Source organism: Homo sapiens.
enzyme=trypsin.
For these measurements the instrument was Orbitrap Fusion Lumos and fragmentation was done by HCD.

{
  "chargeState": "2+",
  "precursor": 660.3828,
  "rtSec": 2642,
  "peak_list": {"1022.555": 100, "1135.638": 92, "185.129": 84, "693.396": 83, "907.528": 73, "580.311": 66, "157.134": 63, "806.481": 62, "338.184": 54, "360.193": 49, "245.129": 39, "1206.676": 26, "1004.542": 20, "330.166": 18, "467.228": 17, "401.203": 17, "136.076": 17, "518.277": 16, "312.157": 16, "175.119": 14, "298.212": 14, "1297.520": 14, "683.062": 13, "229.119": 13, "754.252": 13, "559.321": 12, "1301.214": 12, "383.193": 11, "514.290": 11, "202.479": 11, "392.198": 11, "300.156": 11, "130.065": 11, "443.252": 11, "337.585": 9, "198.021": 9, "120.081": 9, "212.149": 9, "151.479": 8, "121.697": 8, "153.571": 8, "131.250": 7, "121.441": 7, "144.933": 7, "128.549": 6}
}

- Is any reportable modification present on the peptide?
  None to report.

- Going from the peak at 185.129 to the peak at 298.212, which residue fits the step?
  With a residue mass of 113.084, leucine or isoleucine (L/I) matches the gap of 113.083.

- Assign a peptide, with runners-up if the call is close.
  1. LALDTLIIEYR: 0.99

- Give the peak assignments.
  175.12 y(1)
338.18 y(2)
467.23 y(3)
580.31 y(4)
693.40 y(5)
806.48 y(6)
907.53 y(7)
1022.56 y(8)
1135.64 y(9)
1206.68 y(10)
185.13 b(2)
298.21 b(3)
514.29 b(5)
1004.54 y(8)-H2O
559.32 y(9)-H2O(2+)
157.13 a(2)
229.12 int. LD
300.16 int. ALD
312.16 int. LDT-H2O
330.17 int. LDT
401.20 int. ALDT
443.25 int. LDTL
136.08 imm. Y

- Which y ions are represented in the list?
  y1, y2, y3, y4, y5, y6, y7, y8, y9 and y10.

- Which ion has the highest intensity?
  m/z 1022.555 is assigned as y(8), that is, the last 8 residues (DTLIIEYR), charge 1+.

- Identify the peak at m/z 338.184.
  m/z 338.184 corresponds to y(2), i.e. the last 2 residues (YR), charge 1+.

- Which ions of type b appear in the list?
  b2, b3 and b5.